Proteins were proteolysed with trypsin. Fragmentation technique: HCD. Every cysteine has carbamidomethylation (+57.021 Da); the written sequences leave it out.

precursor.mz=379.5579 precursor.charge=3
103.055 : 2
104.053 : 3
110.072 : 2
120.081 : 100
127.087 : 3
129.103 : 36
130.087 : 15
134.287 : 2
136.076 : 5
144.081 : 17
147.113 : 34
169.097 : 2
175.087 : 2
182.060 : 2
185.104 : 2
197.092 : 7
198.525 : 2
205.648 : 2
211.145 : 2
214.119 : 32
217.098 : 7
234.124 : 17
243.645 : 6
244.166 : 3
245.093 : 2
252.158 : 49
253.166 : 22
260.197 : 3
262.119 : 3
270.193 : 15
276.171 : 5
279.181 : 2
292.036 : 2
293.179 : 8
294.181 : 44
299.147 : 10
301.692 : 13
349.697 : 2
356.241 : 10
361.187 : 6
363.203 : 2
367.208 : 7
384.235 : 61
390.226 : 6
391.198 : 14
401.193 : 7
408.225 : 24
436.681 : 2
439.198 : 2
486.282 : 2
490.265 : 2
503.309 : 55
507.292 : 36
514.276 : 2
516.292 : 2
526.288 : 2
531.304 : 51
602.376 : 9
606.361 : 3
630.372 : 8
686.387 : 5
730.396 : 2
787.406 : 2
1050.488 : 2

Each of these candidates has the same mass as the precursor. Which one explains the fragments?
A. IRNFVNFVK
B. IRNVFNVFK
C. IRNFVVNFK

Answer C: IRNFVVNFK. The counts of b and y ions that match are 7 for A, 6 for B and 9 for C.

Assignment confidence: high, 99%
Peak identities:
F immonium	120.081
b(2)-NH3^2+	127.087
y(1)-H2O	129.103
y(1)-NH3	130.087
y(1)	147.113
VN internal	214.119
NF-CO internal	234.124
b(2)-NH3	253.166
NF internal	262.119
b(2)	270.193
y(2)-H2O	276.171
y(2)	294.181
a(3)	356.241
NFV internal	361.187
b(3)-NH3	367.208
b(3)	384.235
y(3)-NH3	391.198
y(3)	408.225
y(4)-NH3	490.265
a(4)	503.309
y(4)	507.292
b(4)-NH3	514.276
b(4)	531.304
a(5)	602.376
y(5)	606.361
b(5)	630.372